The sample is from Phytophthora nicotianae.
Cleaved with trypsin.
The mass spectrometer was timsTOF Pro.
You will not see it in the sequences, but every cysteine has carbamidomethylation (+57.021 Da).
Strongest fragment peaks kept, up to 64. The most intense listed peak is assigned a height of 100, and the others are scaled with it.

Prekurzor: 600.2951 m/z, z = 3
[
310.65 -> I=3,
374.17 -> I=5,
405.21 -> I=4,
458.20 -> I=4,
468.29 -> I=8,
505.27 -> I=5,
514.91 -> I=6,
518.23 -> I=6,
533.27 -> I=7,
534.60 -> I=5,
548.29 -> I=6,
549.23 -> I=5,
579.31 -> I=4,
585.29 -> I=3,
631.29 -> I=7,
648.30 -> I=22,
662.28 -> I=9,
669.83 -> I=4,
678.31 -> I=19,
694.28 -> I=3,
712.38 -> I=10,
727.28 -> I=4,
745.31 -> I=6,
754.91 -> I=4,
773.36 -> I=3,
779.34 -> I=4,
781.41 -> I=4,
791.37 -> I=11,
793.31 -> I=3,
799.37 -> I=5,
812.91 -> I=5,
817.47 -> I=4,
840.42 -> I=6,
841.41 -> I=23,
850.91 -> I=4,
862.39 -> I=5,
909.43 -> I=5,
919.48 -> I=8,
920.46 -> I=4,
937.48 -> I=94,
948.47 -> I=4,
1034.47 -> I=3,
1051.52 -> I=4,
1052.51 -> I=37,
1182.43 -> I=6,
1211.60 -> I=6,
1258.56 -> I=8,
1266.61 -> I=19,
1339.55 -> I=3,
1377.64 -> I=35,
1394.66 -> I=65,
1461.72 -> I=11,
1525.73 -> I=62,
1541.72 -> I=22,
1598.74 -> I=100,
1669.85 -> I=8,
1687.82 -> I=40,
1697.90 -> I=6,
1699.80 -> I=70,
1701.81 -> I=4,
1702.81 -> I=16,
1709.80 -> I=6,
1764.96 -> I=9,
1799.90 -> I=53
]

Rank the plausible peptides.
VTGFQDVN[Deamidated]PQDEHALK 0.98

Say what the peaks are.
1598.74 [y14], 937.48 [y8], 1699.80 [y15], 1394.66 [y12], 1052.51 [y9], 1377.64 [y12-NH3], 841.41 [y15-H2O++], 1541.72 [y13], 648.30 [b6], 1266.61 [y11], 791.37 [y14-NH3++], 468.29 [y4], 533.27 [b5], 840.42 [y7], 518.23 [y9-NH3++], 862.39 [b8], 920.46 [y8-NH3], 405.21 [b4]

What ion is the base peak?
m/z 1598.74 corresponds to y14, i.e. the last 14 residues (GFQDVNPQDEHALK), charge 1+.

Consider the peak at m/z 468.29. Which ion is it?
m/z: 468.29 | Ion: y4 | Description: the last 4 residues (HALK), charge 1+